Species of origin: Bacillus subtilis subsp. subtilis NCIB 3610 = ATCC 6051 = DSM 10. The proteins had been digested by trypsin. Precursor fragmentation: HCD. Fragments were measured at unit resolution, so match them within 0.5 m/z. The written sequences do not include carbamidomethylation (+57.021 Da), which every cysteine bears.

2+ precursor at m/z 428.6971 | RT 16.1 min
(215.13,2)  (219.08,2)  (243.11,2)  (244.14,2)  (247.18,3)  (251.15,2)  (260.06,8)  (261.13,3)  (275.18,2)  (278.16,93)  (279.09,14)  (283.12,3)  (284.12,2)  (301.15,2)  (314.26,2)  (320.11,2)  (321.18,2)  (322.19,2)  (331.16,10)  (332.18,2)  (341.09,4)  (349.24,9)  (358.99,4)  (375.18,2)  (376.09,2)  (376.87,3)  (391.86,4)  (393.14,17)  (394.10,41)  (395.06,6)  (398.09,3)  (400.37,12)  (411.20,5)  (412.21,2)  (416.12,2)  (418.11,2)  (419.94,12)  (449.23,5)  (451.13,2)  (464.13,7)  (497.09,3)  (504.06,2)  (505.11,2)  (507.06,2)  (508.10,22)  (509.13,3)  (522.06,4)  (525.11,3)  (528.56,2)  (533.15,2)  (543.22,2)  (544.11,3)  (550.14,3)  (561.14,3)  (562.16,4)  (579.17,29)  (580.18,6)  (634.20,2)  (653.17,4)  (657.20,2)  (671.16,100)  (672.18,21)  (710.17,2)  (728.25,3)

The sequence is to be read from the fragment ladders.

Precursor record: m/z 428.6971 | charge 2+ | neutral mass 855.380 Da.

Series: y; read from: C-terminus; start: water plus a proton (19.018):
y2 278.16: +259.14 = a gap that may be C(+57.02) + V, or K/Q + M (this step gives no order)
y3 393.14: +114.98 = D
y4 508.10: +114.96 = D
y5 671.16: +163.06 = Y
What is left from the last y ion to MH+: 185.23 = a gap that may be A + N, or G + K/Q (this step gives no order)

The b series goes from the N-terminus, and its starting value is a proton (1.007):
b? 349.24: +348.23 = an unresolved gap
b? 464.13: +114.89 = D
b? 579.17: +115.04 = D
b? 710.17: +131.00 = M
Between the last b ion and the whole peptide (MH+ - H2O): 128.21 = K/Q

Combined: <185.23>YDDM(K/Q). These steps give only the mass of each gap.

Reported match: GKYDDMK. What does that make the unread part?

GK weighs 185.116, for the gap of 185.23.
Its calculated mass is 855.380 Da, and the precursor gives 855.380.

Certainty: 99%
Peak assignments: {"y5": 671.16, "y2": 278.16, "b5": 579.17, "y4": 508.10, "y5 iso1": 672.18, "y3": 393.14, "precursor-18^2": 419.94, "y6^2": 400.37, "b3-18": 331.16, "b3": 349.24, "y2-18": 260.06, "b4": 464.13, "b5 iso1": 580.18, "y5-18": 653.17, "b5-17": 562.16, "b5-18": 561.14, "y4 iso1": 509.13, "a3": 321.18, "b6": 710.17}